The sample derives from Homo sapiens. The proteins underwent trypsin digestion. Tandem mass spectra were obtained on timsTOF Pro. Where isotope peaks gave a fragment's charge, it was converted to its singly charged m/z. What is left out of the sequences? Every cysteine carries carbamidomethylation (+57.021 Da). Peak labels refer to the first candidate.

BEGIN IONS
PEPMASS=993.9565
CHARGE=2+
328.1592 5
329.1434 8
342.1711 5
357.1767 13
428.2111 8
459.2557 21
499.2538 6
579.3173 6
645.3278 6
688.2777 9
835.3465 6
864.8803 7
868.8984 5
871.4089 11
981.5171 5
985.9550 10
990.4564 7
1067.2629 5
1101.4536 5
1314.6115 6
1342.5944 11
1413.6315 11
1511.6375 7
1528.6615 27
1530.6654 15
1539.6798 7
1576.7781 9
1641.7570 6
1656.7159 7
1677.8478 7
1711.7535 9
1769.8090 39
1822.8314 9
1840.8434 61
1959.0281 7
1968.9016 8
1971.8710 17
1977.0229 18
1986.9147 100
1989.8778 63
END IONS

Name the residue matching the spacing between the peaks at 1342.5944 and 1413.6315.
A residue mass of 71.0371, that of alanine (A), matches the observed gap of 71.0371.

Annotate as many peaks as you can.
1986.9147 → precursor
1840.8434 → b17
1769.8090 → b16
1528.6615 → b14
459.2557 → y4
357.1767 → int(DLQ)
1342.5944 → b12
1413.6315 → b13
1822.8314 → b17-H2O
688.2777 → b7
329.1434 → y3-NH3
1511.6375 → b14-NH3
645.3278 → y6
1641.7570 → b15
835.3465 → b8
1101.4536 → b10

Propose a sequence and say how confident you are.
LEGDASDFHEQIADLQAQ
Match confidence: very high, 99%

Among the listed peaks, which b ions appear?
b7, b8, b10, b12, b13, b14, b15, b16 and b17.

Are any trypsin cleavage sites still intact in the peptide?
Missed sites: 0.

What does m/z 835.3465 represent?
Assignment for m/z 835.3465: b8, i.e. the first 8 residues (LEGDASDF), charge 1+.

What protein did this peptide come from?
Myosin-11 (MYH11, P35749), residues 1060 to 1077.